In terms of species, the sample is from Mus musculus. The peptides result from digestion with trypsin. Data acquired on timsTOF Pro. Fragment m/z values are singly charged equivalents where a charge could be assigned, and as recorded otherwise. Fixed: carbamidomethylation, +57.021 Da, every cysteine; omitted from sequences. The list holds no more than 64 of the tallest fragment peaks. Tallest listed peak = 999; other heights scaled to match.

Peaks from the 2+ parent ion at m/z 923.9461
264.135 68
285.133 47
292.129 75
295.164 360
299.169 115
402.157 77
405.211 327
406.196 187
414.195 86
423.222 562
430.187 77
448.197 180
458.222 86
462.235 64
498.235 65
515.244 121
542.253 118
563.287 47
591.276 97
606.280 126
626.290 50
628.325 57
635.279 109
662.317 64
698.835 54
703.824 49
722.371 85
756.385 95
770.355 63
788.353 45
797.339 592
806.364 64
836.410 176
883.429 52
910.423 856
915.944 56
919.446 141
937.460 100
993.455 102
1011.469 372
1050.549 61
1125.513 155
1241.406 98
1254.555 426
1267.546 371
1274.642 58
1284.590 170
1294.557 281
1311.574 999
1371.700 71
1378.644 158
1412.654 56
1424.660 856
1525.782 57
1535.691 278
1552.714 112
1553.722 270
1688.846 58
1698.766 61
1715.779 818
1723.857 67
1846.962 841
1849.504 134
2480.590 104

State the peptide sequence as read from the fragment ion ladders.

Precursor m/z 923.9461, charge 2+, neutral mass 1845.878 Da.

y fragments, read from the C-terminus, starting with one water and one proton (19.018):
y2 295.164: +276.146 = a gap (could be L/I + Y, in either order)
y3 423.222: +128.058 = Q
y? 722.371: +299.149 = a gap (could be L/I + W, in either order)
y? 836.410: +114.039 = N
y? 937.460: +101.050 = T
y? 1050.549: +113.089 = L/I
What is left from the last y ion to MH+: 796.34 = an unresolved gap

b-ion ladder, read starting at the N-terminus, from a single proton (1.007):
b2 285.133: +284.126 = a gap (could be F + H, in either order)
b3 448.197: +163.064 = Y
b5 797.339: +349.142 = a gap (could be W + Y, in either order)
b6 910.423: +113.084 = L/I
b7 1011.469: +101.046 = T
b8 1125.513: +114.044 = N
b9 1254.555: +129.042 = E
b10 1311.574: +57.019 = G
b11 1424.660: +113.086 = L/I
b12 1552.714: +128.054 = Q
b13 1715.779: +163.065 = Y
MH+ minus water minus the last b ion: 113.10 = L/I

Putting the steps together: <gap 284.126>Y<gap 349.142>LTNEGLQYL. This is not a full sequence. I and L are not distinguished.

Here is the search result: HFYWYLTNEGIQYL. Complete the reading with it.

The gap of 284.126 is HF, calculated 284.127.
The gap of 349.142 is WY, calculated 349.143.
Total: 1845.873 Da calculated, 1845.878 Da from the precursor.

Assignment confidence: 0.99
Annotation: 264.135 int QY-CO, 285.133 b2, 292.129 int QY, 295.164 y2, 299.169 int GIQ, 405.211 y3-H2O, 406.196 y3-NH3, 414.195 int NEGI, 423.222 y3, 430.187 b3-H2O, 448.197 b3, 458.222 int LTNE, 462.235 int GIQY, 703.824 b11-H2O++, 722.371 y6, 797.339 b5, 836.410 y7, 910.423 b6, 919.446 y8-H2O, 937.460 y8, 993.455 b7-H2O, 1011.469 b7, 1050.549 y9, 1125.513 b8, 1254.555 b9, 1294.557 b10-NH3, 1311.574 b10, 1424.660 b11, 1535.691 b12-NH3, 1552.714 b12, 1698.766 b13-NH3, 1715.779 b13